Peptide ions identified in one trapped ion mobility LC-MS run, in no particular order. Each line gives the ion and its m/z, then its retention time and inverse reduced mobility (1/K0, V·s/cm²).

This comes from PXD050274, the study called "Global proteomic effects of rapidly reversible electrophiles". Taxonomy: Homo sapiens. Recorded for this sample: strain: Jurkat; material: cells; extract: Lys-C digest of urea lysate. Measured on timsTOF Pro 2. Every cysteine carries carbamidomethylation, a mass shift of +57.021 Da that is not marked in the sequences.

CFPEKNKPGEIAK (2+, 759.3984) RT 16.7 min; 1/K0 = 1.008
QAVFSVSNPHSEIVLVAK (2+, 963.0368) RT 33.5 min; 1/K0 = 1.250
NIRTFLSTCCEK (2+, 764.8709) RT 26.8 min; 1/K0 = 1.037
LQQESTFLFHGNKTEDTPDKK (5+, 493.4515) RT 23.4 min; 1/K0 = 0.777
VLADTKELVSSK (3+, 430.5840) RT 22.5 min; 1/K0 = 0.778
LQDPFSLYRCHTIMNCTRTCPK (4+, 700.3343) RT 30.9 min; 1/K0 = 0.942
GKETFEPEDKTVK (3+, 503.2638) RT 16.6 min; 1/K0 = 0.793
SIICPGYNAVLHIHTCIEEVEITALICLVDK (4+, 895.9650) RT 55.1 min; 1/K0 = 1.080
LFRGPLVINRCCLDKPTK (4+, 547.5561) RT 26.8 min; 1/K0 = 0.850
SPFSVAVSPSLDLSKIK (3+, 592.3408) RT 38.2 min; 1/K0 = 0.914
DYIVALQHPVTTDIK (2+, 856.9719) RT 32.9 min; 1/K0 = 1.129
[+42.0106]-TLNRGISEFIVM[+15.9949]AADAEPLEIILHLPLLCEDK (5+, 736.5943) RT 55.1 min; 1/K0 = 0.963
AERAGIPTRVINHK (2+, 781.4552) RT 17.1 min; 1/K0 = 1.035
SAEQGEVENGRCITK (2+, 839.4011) RT 16.2 min; 1/K0 = 1.048
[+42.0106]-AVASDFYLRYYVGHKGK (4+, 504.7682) RT 34.8 min; 1/K0 = 0.786
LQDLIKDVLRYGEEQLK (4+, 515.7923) RT 43.6 min; 1/K0 = 0.808
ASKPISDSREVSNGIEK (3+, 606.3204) RT 17.3 min; 1/K0 = 0.898
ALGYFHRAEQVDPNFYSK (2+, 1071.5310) RT 29.0 min; 1/K0 = 1.201
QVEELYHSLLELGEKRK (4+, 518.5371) RT 34.9 min; 1/K0 = 0.764
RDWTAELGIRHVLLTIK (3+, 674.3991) RT 37.7 min; 1/K0 = 0.986
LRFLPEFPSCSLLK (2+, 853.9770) RT 41.6 min; 1/K0 = 1.113
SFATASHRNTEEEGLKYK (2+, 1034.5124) RT 18.1 min; 1/K0 = 1.199
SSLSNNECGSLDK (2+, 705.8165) RT 18.4 min; 1/K0 = 0.963
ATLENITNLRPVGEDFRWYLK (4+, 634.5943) RT 40.8 min; 1/K0 = 0.912